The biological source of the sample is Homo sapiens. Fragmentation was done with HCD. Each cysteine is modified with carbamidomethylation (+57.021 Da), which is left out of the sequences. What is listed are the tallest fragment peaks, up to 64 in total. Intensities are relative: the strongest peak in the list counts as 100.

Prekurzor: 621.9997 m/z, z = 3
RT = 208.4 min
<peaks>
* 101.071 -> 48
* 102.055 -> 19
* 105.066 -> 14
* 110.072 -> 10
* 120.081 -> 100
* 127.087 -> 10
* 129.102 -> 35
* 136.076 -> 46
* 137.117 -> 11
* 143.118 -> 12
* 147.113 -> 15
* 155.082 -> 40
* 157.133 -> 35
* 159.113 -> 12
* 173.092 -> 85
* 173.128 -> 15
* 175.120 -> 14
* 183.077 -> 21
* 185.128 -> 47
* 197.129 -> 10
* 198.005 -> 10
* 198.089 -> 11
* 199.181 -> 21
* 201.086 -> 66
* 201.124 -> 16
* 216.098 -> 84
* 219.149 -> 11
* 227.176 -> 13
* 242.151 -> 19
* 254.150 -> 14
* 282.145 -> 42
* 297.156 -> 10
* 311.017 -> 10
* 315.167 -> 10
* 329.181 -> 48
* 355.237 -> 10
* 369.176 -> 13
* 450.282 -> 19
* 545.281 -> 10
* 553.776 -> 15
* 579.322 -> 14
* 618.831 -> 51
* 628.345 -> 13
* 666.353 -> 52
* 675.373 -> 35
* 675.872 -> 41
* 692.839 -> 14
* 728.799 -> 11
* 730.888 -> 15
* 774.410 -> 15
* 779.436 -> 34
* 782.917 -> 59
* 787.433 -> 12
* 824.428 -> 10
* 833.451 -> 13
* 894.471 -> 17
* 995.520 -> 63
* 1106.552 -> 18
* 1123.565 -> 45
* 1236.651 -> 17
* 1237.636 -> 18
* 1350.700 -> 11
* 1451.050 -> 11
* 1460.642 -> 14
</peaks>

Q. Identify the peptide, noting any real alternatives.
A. EAVSQLLQTDLSEFRK (near certain, 99%)

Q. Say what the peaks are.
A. 147.11 is y(1)+; 450.28 is y(3)+; 579.32 is y(4)+; 666.35 is y(5)+; 779.44 is y(6)+; 894.47 is y(7)+; 995.52 is y(8)+; 1123.57 is y(9)+; 1236.65 is y(10)+; 618.83 is y(10)++; 675.37 is y(11)++; 782.92 is y(13)++; 201.09 is b(2)+; 129.10 is y(1)-H2O+; 1106.55 is y(9)-NH3+; 553.78 is y(9)-NH3++; 730.89 is y(12)-NH3++; 774.41 is y(13)-NH3++; 183.08 is b(2)-H2O+; 282.15 is b(3)-H2O+; 369.18 is b(4)-H2O+; 102.06 is a(1)+; 173.09 is a(2)+; 173.13 is internal-LS-CO; 199.18 is internal-LL-CO; 201.12 is internal-LS; 216.10 is internal-SQ; 227.18 is internal-LL; 297.16 is internal-VSQ-H2O; 315.17 is internal-VSQ; 329.18 is internal-SQL; 101.07 is immonium Q; 120.08 is immonium F; 675.87 is y(11)++ 13C